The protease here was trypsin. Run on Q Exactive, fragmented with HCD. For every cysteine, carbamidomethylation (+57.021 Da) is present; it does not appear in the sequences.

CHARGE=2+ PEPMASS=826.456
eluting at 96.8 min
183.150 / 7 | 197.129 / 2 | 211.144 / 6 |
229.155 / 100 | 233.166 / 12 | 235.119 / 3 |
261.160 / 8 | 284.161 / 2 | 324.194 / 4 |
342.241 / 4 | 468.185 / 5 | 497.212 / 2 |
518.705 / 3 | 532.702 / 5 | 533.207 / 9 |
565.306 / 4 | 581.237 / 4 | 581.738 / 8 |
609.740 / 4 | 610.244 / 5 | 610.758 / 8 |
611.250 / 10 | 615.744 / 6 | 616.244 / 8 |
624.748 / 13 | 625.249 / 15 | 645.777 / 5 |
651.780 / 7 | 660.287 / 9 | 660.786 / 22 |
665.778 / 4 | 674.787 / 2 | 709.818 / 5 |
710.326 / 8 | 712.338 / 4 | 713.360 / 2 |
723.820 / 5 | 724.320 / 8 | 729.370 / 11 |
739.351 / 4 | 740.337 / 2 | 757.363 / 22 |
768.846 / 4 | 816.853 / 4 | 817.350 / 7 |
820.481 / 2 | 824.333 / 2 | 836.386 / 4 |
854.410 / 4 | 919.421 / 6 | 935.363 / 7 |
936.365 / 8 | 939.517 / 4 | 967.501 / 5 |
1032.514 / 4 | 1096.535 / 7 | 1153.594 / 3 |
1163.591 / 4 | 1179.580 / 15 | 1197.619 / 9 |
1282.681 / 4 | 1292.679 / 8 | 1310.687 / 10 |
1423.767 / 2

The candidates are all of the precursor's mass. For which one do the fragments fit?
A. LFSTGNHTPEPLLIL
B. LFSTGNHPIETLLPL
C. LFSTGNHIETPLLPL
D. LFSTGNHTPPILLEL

The answer is B. The b and y ions that match come to 2 for A, 9 for B, 6 for C and 2 for D.

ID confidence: firm
Fragment matches: 211.144 (y2-H2O), 229.155 (y2), 233.166 (a2), 235.119 (int HP), 261.160 (b2), 342.241 (y3), 565.306 (y10-NH3++), 729.370 (a7), 739.351 (b7-H2O), 740.337 (b7-NH3), 757.363 (b7), 854.410 (b8), 967.501 (b9), 1096.535 (b10), 1179.580 (b11-H2O), 1282.681 (a12), 1292.679 (b12-H2O), 1310.687 (b12), 1423.767 (b13)